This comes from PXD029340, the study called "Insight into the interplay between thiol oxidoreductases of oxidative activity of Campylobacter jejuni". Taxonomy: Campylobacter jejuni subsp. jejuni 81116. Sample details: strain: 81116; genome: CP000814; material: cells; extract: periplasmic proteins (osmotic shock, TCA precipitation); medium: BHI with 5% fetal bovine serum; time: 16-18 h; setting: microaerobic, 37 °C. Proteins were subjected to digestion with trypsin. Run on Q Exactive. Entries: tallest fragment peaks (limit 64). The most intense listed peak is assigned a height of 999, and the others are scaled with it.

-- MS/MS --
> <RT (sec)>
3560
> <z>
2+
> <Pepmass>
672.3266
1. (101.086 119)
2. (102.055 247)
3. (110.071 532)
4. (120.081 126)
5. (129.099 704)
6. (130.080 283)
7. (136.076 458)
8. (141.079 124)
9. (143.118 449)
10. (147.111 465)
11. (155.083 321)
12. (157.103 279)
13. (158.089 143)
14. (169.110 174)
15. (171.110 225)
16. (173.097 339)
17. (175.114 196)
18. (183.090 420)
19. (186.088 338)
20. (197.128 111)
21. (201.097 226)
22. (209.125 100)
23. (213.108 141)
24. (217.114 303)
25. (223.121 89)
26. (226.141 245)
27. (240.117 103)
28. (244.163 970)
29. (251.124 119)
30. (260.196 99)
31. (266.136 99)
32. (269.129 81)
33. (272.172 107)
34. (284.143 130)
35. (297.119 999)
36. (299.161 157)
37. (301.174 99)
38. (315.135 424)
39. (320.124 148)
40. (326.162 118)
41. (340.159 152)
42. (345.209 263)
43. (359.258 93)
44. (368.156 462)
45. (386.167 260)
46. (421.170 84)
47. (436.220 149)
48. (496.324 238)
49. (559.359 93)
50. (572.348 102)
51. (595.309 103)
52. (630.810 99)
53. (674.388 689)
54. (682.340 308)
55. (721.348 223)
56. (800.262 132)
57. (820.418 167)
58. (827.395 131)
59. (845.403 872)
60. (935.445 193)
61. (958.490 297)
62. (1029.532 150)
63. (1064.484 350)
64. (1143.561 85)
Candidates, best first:
* EANAIYSSYTPK (0.99)
Mods: none | Molecular formula: C60H90N14O21 | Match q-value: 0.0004 | Order taken from the database: E1-A2, S8-Y9
Peaks accounted for: 297.119 b(3)-H2O | 244.163 y(2) | 845.403 y(7) | 147.111 y(1) | 368.156 b(4)-H2O | 136.076 Y immonium | 315.135 b(3) | 682.340 y(6) | 958.490 y(8) | 345.209 y(3) | 386.167 b(4) | 102.055 a(1) | 1029.532 y(9) | 827.395 y(7)-H2O | 595.309 y(5) | 1143.561 y(10)